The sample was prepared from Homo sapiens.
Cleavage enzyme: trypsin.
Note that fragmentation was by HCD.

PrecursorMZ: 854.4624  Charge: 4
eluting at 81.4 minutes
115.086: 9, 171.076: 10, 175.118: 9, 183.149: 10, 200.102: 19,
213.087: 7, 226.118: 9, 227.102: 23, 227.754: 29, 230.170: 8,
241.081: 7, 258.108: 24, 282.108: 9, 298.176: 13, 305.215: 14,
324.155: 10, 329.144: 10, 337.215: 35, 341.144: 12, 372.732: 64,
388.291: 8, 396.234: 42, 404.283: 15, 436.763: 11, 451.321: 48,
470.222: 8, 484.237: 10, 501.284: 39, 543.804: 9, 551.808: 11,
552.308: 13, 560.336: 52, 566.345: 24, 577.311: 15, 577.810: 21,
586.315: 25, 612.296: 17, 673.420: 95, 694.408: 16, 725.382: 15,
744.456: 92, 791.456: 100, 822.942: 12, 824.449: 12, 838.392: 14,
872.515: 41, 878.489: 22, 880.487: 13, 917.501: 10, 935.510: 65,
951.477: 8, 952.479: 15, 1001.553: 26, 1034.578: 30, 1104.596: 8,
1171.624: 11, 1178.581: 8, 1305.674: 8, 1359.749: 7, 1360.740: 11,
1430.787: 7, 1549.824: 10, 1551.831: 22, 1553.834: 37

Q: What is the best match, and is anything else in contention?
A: {"[+304.2071]-PSALAQETSLGAPEPLSGEQLVGSPQDK[+304.2071]": 0.99}

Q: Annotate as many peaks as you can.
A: y1 = 451.321, y2 = 566.345, y3 = 694.408, y4 = 791.456, y4^2+ = 396.234, y5 = 878.489, y6 = 935.510, y7 = 1034.578, b3 = 560.336, b4 = 673.420, b5 = 744.456, b6 = 872.515, b7 = 1001.553, b11 = 1359.749, b12 = 1430.787, y6-18 = 917.501, y13-17^2+ = 822.942, y19-18^2+ = 1104.596, b9-18 = 1171.624, int AQ = 200.102, int PQ = 226.118, int PE = 227.102, int QE = 258.108, int PLS = 298.176, int PEP = 324.155, int AQE = 329.144, int PQD = 341.144, int PLSGE = 484.237, int PLSGEQ = 612.296, intact tag = 305.215

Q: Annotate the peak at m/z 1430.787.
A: The peak at m/z 1430.787 belongs to b12, i.e. the first 12 residues (PSALAQETSLGA), charge 1+.

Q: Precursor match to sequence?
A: Taking 854.4617 as the calculated m/z, the error equals +0.9 ppm.

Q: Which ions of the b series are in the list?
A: b3, b4, b5, b6, b7, b11 and b12.